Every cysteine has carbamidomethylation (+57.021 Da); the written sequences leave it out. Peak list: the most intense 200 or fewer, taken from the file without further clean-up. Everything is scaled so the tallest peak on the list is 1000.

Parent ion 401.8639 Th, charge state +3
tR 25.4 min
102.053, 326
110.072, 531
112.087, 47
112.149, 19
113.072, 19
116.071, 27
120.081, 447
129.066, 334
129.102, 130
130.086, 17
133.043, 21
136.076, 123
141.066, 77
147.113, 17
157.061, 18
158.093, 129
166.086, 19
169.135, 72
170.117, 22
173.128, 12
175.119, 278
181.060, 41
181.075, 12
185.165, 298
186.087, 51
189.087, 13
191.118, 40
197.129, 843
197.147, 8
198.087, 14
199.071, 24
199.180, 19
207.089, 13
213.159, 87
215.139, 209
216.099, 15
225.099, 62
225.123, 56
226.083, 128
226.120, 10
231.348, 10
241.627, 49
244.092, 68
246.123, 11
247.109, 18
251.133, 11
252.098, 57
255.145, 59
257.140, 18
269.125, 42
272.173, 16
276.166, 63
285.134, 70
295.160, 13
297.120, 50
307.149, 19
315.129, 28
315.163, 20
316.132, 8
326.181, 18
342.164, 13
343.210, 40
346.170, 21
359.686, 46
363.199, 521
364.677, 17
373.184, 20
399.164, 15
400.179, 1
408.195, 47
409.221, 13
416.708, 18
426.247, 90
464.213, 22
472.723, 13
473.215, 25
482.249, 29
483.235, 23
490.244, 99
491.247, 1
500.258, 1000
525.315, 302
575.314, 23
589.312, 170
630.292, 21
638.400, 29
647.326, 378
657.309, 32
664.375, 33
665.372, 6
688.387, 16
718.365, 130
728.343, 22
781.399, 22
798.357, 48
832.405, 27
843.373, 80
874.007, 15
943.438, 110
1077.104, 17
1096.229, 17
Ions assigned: y_1 (175.12), y_2 (276.17), y_3 (363.20), y_4 (500.26), y_5 (647.33), y_6 (718.37), y_6 2+ (359.69), y_7 (832.41), y_7 2+ (416.71), y_1-NH3 (158.09), y_3-NH3 (346.17), y_4-H2O (482.25), y_4-NH3 (483.24), y_4-H2O 2+ (241.63), y_5-H2O 2+ (315.16), y_7-NH3 2+ (408.20), y_8-H2O (943.44), b_2-H2O (225.12), a_1 (102.05), a_2 (215.14), int. NA (186.09), int. ST (189.09), int. HS-H2O (207.09), int. EN-CO (216.10), int. HS (225.10), int. EN-H2O (226.08), int. EN (244.09), int. FH-CO (257.14), int. FH (285.13), int. ENA-H2O (297.12), int. ENA (315.13), int. FHST (473.22), imm H (110.07), imm R-NH3 (112.09), imm F (120.08), int. ENA isotope (316.13)
Putative peptide: EIENAFHSTR
Estimated confidence: confident, 99%
Other contenders: n/a
Calculated monoisotopic mass: 1202.5680 Da | Explained intensity: 57% | Bond coverage: 7 of 9 | Protein: ribose-phosphate diphosphokinase (prs, S5ZSN3) | Residues: 203-212 | Observed mass: 1202.570 Da | Order not fixed by the main ion series: E1-E3

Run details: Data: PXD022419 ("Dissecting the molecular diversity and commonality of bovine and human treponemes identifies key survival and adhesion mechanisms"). Experimental condition: organism: Treponema pedis; material: cell pellet. The peptides come from proteins digested with trypsin. Mass spectrometer used: Q Exactive.